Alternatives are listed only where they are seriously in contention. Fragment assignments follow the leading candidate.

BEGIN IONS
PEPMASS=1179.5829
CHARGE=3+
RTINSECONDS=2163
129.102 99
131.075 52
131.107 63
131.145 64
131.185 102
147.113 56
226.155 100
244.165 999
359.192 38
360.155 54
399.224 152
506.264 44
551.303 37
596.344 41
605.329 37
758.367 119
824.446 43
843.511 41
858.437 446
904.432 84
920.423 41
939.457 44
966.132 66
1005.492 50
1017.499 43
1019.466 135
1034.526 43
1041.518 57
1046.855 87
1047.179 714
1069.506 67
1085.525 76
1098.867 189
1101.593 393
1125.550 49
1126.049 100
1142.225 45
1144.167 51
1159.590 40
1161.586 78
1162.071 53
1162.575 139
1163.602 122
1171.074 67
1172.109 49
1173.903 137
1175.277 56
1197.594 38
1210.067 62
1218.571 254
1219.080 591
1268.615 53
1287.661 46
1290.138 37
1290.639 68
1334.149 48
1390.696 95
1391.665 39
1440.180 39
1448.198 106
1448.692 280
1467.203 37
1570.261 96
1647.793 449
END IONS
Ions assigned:
m/z 147.113: y1
m/z 244.165: y2
m/z 359.192: y3
m/z 506.264: y4
m/z 605.329: y5
m/z 1101.593: y10
m/z 551.303: y10++
m/z 1287.661: y12
m/z 1290.138: y23++
m/z 399.224: b4
m/z 758.367: b7
m/z 939.457: b17++
m/z 1125.550: b20++
m/z 1218.571: b22++
m/z 129.102: y1-H2O
m/z 226.155: y2-H2O
m/z 858.437: y8-H2O
m/z 1210.067: b22-NH3++
m/z 1173.903: precursor-NH3+++
m/z 360.155: int(DPF)
m/z 596.344: int(PKAAEV)
m/z 1126.049: b20++ isotope
m/z 1219.080: b22++ isotope
m/z 1290.639: y23++ isotope
What it could be:
#1 LGLDPFDLSGETHRMHAMQLADPKAAEVFDPK	90%
Molecular formula: C156H242N42O48S2 | Calculated mass: 3535.7228 Da | Intensity explained: 50% | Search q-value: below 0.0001 | Protein's organism: Akkermansia muciniphila | Neutral mass: 3535.727 Da

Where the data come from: This one is from Akkermansia muciniphila ATCC BAA-835. Conditions of this sample: strain: MucT (ATCC BAA-835); material: cells; medium: basal medium; treatment: vehicle control; time: 21 h. Proteolysis was carried out with trypsin. The instrument in this experiment was Orbitrap Exploris 480; ions were fragmented by HCD.